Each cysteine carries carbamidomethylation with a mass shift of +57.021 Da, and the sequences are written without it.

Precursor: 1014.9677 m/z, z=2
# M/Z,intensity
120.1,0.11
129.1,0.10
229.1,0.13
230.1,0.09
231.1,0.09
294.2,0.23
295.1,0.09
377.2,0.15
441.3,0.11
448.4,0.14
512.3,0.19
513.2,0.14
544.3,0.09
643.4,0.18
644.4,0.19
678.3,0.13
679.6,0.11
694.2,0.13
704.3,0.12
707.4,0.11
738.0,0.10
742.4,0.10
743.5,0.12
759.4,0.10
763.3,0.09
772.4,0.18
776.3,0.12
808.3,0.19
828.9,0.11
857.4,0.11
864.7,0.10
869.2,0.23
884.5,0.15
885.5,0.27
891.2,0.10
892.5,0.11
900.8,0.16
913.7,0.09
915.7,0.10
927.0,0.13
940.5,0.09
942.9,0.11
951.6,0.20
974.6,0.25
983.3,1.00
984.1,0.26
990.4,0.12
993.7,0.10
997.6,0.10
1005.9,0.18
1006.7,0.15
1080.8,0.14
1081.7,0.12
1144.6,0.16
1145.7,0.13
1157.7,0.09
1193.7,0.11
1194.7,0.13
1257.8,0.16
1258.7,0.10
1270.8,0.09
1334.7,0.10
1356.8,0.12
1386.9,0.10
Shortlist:
* IDADGDGKLSEADVMAFM[+15.9949]K (prob. 99%)
PTMs: oxidation on M18
Precursor error: +1.4 ppm
Matched intensity: 28%
Backbone bonds with an ion: 10 of 18
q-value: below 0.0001
Taxon: Toxoplasma gondii
Precursor neutral mass: 2027.921 Da
Ions assigned:
  120.1 F immonium
  129.1 y1-H2O+
  229.1 b2+
  294.2 y2+
  441.3 y3+
  512.3 y4+
  643.4 y5+
  644.4 b7+
  742.4 y6+
  772.4 b8+
  857.4 y7+
  885.5 b9+
  1005.9 parent-H2O++
  1144.6 y10+
  1145.7 y10+ M+1
  1257.8 y11+
  1258.7 y11+ M+1

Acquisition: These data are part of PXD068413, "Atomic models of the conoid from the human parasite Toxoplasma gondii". The biological material was derived from Toxoplasma gondii. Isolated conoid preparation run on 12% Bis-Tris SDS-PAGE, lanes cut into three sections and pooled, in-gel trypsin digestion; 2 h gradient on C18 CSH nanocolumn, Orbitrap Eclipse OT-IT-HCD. The peptides result from digestion with trypsin. Spectrometer: Orbitrap Eclipse. Expect fragment mass errors of up to 0.5 m/z.